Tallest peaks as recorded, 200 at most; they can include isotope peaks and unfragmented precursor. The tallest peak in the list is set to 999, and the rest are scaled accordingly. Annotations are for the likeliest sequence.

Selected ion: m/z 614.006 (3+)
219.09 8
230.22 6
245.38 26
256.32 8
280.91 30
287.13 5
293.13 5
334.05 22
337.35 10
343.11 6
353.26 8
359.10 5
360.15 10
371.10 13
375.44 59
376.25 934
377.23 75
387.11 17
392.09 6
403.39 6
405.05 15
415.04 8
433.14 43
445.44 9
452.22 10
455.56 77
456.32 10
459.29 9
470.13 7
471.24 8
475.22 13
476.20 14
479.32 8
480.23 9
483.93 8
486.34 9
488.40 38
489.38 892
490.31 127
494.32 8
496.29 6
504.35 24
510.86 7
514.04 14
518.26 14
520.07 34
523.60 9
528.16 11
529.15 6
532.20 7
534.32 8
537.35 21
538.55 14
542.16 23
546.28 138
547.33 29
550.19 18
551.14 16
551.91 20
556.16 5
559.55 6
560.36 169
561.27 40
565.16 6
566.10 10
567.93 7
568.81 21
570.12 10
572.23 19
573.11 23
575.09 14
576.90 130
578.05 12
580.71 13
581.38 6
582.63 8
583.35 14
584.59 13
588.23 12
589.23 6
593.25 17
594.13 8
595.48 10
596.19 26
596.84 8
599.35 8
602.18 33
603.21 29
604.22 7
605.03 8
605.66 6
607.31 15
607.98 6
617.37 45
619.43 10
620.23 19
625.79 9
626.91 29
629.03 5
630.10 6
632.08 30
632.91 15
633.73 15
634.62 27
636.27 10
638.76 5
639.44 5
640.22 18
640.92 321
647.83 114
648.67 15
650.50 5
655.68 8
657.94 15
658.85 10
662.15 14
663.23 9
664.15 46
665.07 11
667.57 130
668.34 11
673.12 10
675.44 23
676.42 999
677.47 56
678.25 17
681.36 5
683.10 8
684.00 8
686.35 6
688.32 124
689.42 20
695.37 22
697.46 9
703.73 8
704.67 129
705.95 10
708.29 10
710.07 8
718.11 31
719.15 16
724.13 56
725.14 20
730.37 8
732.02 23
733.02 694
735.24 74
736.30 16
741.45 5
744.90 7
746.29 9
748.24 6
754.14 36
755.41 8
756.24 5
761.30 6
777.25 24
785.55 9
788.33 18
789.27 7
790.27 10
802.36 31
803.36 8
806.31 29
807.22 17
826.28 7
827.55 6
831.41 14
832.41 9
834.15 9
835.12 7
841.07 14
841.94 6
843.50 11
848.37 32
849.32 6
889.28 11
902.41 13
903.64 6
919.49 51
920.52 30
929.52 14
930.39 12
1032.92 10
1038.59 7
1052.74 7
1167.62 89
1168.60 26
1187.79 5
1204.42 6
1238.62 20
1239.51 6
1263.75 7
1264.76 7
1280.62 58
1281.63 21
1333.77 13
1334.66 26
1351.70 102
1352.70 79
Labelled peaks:
ion	m/z
b(13)^2+	676.42
y(1)	376.25
y(2)	489.38
b(14)^2+	733.02
b(12)^2+	640.92
y(3)	560.36
b(5)	546.28
b(13)-18^2+	667.57
y(8)^2+	576.90
y(11)^2+	704.67
y(2) iso1	490.31
b(7)	688.32
y(10)^2+	647.83
b(13)	1351.70
b(11)	1167.62
b(13) iso1	1352.70
y(1) iso1	377.23
b(12)	1280.62
b(6)	617.37
b(4)	433.14
y(3) iso1	561.27
y(12)^2+	754.14
b(8)	802.36
b(5) iso1	547.33
b(11) iso1	1168.60
b(13)-17	1334.66
b(3)	334.05
b(12) iso1	1281.63
b(7) iso1	689.42
b(8) iso1	803.36
Leading candidate: ADFVLAANSYDLAIK[+229.1629] - 0.99
Formula: C82[13C]4H135N18[15N]O25; Calculated mass: 1838.9981 Da; Share of listed intensity explained: 70%; Cleavages seen: 10 of 14; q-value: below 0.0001; Protein match: Peptidyl-prolyl cis-trans isomerase FKBP8 (FKBP8, Q14318); Protein's organism: Homo sapiens; Precursor neutral mass: 1838.996 Da

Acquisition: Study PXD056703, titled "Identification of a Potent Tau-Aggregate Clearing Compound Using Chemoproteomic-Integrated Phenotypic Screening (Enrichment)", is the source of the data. The sample was obtained from Homo sapiens. The sample: strain: SH-SY5Y; material: cell lysate; extract: streptavidin enrichment of probe-labelled proteins. The sample was digested using trypsin. MS/MS on Orbitrap Fusion Lumos, fragmentation by CID. Fragment m/z values are accurate only to about 0.5.